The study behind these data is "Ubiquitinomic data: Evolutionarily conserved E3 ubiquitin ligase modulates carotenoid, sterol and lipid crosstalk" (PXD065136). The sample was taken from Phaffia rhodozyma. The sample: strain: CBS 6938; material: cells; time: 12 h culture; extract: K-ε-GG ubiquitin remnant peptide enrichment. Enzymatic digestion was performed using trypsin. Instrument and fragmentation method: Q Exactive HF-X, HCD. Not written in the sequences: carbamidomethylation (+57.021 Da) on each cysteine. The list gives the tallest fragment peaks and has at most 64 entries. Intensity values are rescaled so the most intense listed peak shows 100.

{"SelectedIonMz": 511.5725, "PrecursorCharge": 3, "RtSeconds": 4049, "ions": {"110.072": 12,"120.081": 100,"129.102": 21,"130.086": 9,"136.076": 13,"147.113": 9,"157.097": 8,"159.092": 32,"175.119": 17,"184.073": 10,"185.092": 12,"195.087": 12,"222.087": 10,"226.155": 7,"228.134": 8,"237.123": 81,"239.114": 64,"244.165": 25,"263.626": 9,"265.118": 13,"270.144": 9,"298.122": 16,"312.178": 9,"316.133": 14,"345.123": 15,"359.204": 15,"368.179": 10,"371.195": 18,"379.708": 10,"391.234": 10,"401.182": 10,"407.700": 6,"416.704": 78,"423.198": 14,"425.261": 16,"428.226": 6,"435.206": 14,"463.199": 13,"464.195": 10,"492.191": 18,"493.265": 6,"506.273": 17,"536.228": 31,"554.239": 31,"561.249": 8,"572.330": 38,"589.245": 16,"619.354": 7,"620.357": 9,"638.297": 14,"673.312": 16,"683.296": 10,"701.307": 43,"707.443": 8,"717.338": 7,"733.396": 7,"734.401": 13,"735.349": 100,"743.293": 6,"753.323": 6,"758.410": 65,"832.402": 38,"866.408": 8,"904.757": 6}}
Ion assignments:
y1: 147.113
y2: 244.165
y3: 391.234
y5: 638.297
y6: 735.349
y6 2+: 368.179
y7: 832.402
y7 2+: 416.704
b2: 239.114
b4: 423.198
b5: 554.239
b6: 701.307
y1-H2O: 129.102
y1-NH3: 130.086
y2-H2O: 226.155
y6-H2O: 717.338
y7-H2O 2+: 407.700
b5-H2O: 536.228
b6-H2O: 683.296
a6: 673.312
internal-PS-CO: 157.097
internal-PS: 185.092
internal-PSM-H2O: 298.122
internal-PSM: 316.133
internal-PSC: 345.123
internal-PSMF: 463.199
internal-PSCF: 492.191
internal-PPSCF: 589.245
H immonium: 110.072
F immonium: 120.081
Best candidate: THPSMFPPSCFPK (high, 99%)
PTMs: only the fixed ones
Formula: C70H101N17O18S2
Theoretical neutral mass: 1531.6952 Da
Precursor mass error: +0.3 ppm
Share of listed intensity explained: 59%
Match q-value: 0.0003
Protein match: Dihydroorotate dehydrogenase (quinone), mitochondrial (A0A0F7SIS7)
Protein positions: 202-214
Species: Phaffia rhodozyma
Measured neutral mass: 1531.696 Da
Order not fixed by the main ion series: T1-H2, P3-S4, S9-C10